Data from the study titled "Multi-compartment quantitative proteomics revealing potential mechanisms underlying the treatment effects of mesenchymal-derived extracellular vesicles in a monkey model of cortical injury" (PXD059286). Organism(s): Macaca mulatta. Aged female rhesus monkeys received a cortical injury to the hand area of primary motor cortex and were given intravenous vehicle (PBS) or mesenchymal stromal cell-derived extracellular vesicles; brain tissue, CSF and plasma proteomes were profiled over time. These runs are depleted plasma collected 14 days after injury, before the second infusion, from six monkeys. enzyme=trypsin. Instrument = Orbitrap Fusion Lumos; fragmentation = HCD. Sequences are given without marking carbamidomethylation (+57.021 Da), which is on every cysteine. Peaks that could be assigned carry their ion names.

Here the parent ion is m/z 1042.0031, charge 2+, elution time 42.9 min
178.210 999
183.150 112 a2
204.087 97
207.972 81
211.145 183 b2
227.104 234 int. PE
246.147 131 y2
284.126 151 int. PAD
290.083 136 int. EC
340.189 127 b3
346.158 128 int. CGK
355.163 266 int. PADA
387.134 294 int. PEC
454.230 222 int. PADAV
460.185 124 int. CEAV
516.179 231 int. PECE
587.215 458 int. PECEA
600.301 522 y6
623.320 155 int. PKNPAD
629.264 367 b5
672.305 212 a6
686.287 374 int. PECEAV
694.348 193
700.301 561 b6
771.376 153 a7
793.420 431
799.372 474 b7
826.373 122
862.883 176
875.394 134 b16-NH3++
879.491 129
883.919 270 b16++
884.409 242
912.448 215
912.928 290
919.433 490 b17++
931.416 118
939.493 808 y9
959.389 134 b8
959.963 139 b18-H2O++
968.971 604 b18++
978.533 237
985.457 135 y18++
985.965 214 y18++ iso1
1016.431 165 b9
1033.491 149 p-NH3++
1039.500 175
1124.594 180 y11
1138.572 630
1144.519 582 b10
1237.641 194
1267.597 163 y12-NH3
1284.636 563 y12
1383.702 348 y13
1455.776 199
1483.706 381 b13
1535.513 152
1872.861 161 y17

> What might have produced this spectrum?
LPECEAVCGKPKNPADAVQ - near certain, 99%

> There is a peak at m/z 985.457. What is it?
m/z 985.457, ion y18++, the last 18 residues (PECEAVCGKPKNPADAVQ), charge 2+.

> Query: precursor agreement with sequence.
Error +2.0 ppm vs. calculated m/z 1042.0010.

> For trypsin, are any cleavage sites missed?
Uncut after K12; total 1.

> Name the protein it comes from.
Peptidase S1 domain-containing protein (EGK_12957, G7NQN4), residues 123 to 141 (not unique: other genes encoding it, 4).